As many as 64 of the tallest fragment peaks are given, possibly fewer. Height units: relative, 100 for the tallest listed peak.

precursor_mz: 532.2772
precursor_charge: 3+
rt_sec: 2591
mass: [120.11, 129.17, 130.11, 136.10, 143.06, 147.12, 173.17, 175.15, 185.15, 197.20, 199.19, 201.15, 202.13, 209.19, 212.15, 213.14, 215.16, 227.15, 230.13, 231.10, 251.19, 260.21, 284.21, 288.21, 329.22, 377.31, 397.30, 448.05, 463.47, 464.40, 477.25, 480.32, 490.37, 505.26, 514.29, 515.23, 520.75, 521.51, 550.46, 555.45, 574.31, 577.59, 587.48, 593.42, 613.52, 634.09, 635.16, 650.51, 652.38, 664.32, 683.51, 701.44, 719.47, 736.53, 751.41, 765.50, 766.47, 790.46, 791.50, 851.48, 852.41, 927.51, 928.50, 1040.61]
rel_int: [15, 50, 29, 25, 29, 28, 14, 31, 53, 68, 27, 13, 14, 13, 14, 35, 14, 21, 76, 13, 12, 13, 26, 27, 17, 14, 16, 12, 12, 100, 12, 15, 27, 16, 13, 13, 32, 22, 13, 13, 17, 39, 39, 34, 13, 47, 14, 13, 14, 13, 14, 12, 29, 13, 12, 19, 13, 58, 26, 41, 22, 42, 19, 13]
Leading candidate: DNVLLIHANDISDR [99%]
Theoretical neutral mass: 1593.8111 Da
Error: -0.8 ppm
Share of listed intensity explained: 43%
Cleavages seen: 10 of 13
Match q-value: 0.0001
Protein: UspA domain-containing protein (A0A913Y067)
Position in protein: 40-53
Species: Exaiptasia diaphana
What each peak is:
- y8++, 464.40
- b2+, 230.13
- y7+, 790.46
- y11++, 634.09
- y8+, 927.51
- y10++, 577.59
- b2-NH3+, 213.14
- y9++, 520.75
- y1+, 175.15
- y6+, 719.47
- y4+, 490.37
- y7+ isotope, 791.50
- y8+ isotope, 928.50
- b3+, 329.22
- a2+, 202.13
- b2-H2O+, 212.15
- y3+, 377.31
- y12++, 683.51
- y9+, 1040.61
- b5+, 555.45
- b6-H2O+, 650.51
- y6-H2O+, 701.44

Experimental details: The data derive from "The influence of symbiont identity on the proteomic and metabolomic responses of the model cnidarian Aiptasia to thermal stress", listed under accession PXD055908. The specimen is from Exaiptasia diaphana. Conditions of this sample: material: host tissue fraction (symbionts removed). The digest was prepared with trypsin. Fragmentation was carried out by HCD, with Orbitrap Fusion Lumos as the instrument. Expect fragment mass errors of up to 0.5 m/z.